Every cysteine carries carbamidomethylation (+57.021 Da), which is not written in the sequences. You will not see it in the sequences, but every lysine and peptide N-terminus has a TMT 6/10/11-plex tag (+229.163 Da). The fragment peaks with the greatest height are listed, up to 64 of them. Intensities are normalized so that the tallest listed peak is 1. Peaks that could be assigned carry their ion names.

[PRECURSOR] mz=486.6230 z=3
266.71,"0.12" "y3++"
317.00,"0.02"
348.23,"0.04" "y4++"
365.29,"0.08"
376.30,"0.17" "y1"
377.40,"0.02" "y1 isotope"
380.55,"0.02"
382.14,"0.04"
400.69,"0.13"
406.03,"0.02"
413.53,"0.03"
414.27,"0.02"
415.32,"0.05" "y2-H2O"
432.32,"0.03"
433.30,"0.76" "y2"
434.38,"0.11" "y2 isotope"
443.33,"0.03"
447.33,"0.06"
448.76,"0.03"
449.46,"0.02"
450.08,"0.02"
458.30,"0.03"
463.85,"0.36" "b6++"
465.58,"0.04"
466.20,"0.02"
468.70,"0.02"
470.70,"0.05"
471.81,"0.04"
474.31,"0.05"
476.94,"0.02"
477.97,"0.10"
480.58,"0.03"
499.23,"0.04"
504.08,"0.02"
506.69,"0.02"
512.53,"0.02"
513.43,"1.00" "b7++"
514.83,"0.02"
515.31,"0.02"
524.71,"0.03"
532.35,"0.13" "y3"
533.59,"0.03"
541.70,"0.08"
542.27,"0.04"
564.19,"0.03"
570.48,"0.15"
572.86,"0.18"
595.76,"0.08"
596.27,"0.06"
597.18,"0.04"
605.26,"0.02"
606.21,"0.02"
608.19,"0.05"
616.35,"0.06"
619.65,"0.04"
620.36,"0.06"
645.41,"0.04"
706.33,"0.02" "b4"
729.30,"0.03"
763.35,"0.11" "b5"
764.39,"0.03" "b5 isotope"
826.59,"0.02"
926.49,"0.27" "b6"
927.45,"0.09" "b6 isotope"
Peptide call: FTEVGYVGK
Confidence in the match: almost certain
Modifications: only the fixed ones
Elemental formula: C63[13C]8H110N12[15N]2O18
Precursor mass error: +9.6 ppm
Explained intensity: 61%
Cleavages seen: 5 of 8
Taxon: Escherichia coli
Order not fixed by the main ion series: F1-V4

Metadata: Taxon: Escherichia coli. Sample conditions: strain: DH5-alpha; material: cell lysate digest; medium: LB broth. Enzyme used for proteolysis: trypsin. MS2 spectra: CID, acquired on Orbitrap Fusion. MS2 resolution: low (0.5 m/z tolerance).